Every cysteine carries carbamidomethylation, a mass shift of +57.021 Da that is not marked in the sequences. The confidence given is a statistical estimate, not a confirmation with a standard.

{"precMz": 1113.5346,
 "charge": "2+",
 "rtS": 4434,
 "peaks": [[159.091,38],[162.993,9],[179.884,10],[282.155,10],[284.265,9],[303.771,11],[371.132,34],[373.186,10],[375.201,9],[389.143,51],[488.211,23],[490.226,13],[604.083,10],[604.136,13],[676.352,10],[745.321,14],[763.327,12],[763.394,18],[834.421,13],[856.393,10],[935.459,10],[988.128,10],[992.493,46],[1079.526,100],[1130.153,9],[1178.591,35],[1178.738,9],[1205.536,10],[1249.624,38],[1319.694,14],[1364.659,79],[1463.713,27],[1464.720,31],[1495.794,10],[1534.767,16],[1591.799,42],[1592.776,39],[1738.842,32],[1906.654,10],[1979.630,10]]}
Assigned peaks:
159.091 imm. W
371.132 b3-H2O
373.186 SWV internal
375.201 VFGA internal
389.143 b3
488.211 b4
676.352 y6
745.321 b7-H2O
763.327 b7
763.394 y7
834.421 y8
935.459 y9
992.493 y10
1079.526 y11
1178.591 y12
1249.624 y13
1364.659 y14
1463.713 y15
1464.720 y15 isotope
1534.767 y16
1591.799 y17
1738.842 y18
Proposed sequence: DSWVFGAVDAVSGTASTSEIAR (0.99)
Modifications: none
Theoretical neutral mass: 2225.0600 Da
Matched intensity: 76%
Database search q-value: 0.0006
Neutral mass: 2225.055 Da
Order not fixed by the main ion series: D1-W3, T17-R22

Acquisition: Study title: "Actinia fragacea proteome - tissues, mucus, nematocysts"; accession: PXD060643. Sample origin: Actinia fragacea. Enzyme used for proteolysis: trypsin. For these measurements the instrument was Q Exactive HF.